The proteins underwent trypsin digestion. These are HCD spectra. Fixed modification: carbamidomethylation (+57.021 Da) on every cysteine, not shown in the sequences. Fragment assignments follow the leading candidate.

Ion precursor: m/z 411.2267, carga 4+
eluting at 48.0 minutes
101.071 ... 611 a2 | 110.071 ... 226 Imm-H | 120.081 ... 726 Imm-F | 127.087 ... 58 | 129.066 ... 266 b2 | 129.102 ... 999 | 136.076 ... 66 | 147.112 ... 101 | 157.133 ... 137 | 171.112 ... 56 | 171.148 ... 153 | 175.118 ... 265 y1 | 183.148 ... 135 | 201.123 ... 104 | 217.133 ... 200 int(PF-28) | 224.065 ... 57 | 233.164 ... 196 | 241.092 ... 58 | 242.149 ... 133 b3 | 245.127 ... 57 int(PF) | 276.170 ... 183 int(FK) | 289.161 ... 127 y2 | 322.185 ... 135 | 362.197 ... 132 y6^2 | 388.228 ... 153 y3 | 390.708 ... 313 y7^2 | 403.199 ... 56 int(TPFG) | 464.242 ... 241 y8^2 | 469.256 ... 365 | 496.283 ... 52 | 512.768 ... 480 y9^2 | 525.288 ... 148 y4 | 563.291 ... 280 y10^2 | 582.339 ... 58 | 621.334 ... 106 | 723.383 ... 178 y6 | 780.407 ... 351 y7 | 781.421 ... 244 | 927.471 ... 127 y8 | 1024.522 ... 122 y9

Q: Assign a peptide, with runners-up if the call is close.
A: GALFKTPFGPTHVNR (confidence 0.99)

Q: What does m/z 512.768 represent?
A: m/z 512.768 corresponds to y9^2, i.e. the last 9 residues (PFGPTHVNR), charge 2+.

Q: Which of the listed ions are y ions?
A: y1, y2, y3, y4, y6, y7, y8, y9 and y10.

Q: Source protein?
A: Radial spoke head protein 9 homolog (RSPH9, Q9H1X1), residues 157 to 171.

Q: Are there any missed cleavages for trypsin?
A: 1 altogether: after K5.